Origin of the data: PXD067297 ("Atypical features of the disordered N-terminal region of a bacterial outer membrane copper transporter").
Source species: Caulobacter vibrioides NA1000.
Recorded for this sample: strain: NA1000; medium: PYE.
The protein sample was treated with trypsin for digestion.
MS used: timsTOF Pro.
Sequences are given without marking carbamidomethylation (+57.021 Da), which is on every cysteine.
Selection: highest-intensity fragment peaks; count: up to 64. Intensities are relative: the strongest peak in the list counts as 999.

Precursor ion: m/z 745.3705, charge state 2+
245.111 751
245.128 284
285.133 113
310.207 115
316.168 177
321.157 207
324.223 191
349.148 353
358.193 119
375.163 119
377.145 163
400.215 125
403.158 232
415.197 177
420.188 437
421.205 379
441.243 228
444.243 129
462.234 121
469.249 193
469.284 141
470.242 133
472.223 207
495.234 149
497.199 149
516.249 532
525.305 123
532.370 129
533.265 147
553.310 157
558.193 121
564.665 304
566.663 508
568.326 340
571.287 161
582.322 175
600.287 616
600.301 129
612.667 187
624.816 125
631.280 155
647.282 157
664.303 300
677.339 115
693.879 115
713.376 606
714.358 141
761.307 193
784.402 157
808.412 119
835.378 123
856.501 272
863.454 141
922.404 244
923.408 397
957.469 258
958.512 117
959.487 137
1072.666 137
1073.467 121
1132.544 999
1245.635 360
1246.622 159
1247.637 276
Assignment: ANYAIMGGGSPLLPE
Confidence: 99%
Modified residues: none
Monoisotopic mass: 1488.7283 Da
Bonds covered: 8 of 14
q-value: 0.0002
Assigned peaks: {"y2": 245.111, "y3": 358.193, "y5": 568.326, "y10": 957.469, "b3": 349.148, "b4": 420.188, "b5": 533.265, "b6": 664.303, "b9": 835.378, "b10": 922.404, "b12": 1132.544, "b13": 1245.635, "y9-H2O": 808.412, "b4-NH3": 403.158, "b5-NH3": 516.249, "b6-NH3": 647.282, "a3": 321.157, "int AIM": 316.168, "int NYAI": 462.234}